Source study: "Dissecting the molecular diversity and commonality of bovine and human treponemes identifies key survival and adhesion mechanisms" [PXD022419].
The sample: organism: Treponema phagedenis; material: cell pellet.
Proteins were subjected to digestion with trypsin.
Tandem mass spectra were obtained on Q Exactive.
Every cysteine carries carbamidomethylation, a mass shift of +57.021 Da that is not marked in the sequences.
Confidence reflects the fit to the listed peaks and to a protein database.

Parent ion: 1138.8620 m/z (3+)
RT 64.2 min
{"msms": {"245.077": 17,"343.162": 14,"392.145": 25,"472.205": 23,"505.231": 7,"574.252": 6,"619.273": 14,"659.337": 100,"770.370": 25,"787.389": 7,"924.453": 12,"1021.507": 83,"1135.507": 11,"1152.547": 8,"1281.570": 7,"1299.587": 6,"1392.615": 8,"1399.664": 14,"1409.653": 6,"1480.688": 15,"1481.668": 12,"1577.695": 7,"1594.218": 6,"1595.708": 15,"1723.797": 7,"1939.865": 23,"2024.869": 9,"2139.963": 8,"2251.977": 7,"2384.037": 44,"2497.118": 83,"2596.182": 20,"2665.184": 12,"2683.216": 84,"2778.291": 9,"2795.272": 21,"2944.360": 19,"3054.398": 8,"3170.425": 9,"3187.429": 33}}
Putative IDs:
1. NIDEFLSVIDEAESEKDAQEMPHQPTENAK: firm
Chemical formula: C144H224N38O56S
Calculated monoisotopic mass: 3413.5569 Da
Intensity explained: 88%
Backbone bonds with an ion: 19 of 29
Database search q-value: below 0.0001
Source protein: PTS fructose transporter subunit IIC (fruA, A0A0B7GV04)
Observed mass: 3413.564 Da
Order taken from the database: N1-I2, D10-E11, A12-E13, S14-E15, Q19-E20, P25-K30
Peak assignments: 245.077 -> internal DE; 343.162 -> b(3); 392.145 -> internal DEF; 472.205 -> b(4); 505.231 -> internal IDEF; 619.273 -> b(5); 659.337 -> y(6); 770.370 -> y(7)-NH3; 787.389 -> y(7); 924.453 -> y(8); 1021.507 -> y(9); 1152.547 -> y(10); 1392.615 -> y(12)-NH3; 1409.653 -> y(12); 1480.688 -> y(13); 1577.695 -> y(14)-H2O; 1594.218 -> y(28)^2+; 1595.708 -> y(14); 1723.797 -> y(15); 1939.865 -> y(17); 2139.963 -> y(19); 2251.977 -> y(20)-NH3; 2384.037 -> y(21); 2497.118 -> y(22); 2596.182 -> y(23); 2665.184 -> y(24)-H2O; 2683.216 -> y(24); 2778.291 -> y(25)-H2O; 3054.398 -> y(27)-H2O; 3170.425 -> y(28)-NH3; 3187.429 -> y(28)